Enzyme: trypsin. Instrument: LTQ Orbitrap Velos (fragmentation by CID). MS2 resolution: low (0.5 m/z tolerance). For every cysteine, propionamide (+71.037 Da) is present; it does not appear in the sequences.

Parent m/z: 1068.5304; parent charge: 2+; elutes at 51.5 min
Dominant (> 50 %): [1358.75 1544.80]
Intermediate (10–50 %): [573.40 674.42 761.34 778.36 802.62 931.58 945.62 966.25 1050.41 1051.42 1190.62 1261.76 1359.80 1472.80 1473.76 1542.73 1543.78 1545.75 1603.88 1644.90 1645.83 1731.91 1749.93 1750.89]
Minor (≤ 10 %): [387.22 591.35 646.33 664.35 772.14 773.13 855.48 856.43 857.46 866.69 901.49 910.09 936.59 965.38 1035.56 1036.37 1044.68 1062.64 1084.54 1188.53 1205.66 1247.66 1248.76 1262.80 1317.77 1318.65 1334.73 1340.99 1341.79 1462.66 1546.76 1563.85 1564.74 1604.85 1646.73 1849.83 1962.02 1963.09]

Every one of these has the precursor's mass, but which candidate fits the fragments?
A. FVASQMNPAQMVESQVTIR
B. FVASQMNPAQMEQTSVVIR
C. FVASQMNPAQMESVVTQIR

B. b and y ions with a match: 16 for A, 23 for B and 17 for C.

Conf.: confident, 99%
Assignments:
| m/z | ion |
|---|---|
| 387.22 | y_3+ or b_4-H2O+ |
| 573.40 | y_5+ |
| 646.33 | b_6-H2O+ |
| 664.35 | b_6+ |
| 674.42 | y_6+ |
| 761.34 | b_7-NH3+ |
| 778.36 | b_7+ |
| 802.62 | y_7+ |
| 857.46 | b_8-H2O+ |
| 866.69 | y_15++ |
| 910.09 | y_16++ |
| 931.58 | y_8+ |
| 936.59 | y_17-H2O++ |
| 945.62 | y_17++ |
| 1044.68 | y_9-H2O+ |
| 1062.64 | y_9+ |
| 1188.53 | b_11-NH3+ |
| 1190.62 | y_10+ |
| 1205.66 | b_11+ |
| 1261.76 | y_11+ |
| 1262.80 | y_11+ iso1 |
| 1317.77 | b_12-NH3+ |
| 1334.73 | b_12+ |
| 1358.75 | y_12+ |
| 1359.80 | y_12+ iso1 |
| 1462.66 | b_13+ |
| 1472.80 | y_13+ |
| 1473.76 | y_13+ iso1 |
| 1563.85 | b_14+ |
| 1603.88 | y_14+ |
| 1604.85 | y_14+ iso1 |
| 1731.91 | y_15+ |
| 1749.93 | b_16+ |
| 1750.89 | b_16+ iso1 |
| 1962.02 | b_18+ |
| 1963.09 | b_18+ iso1 |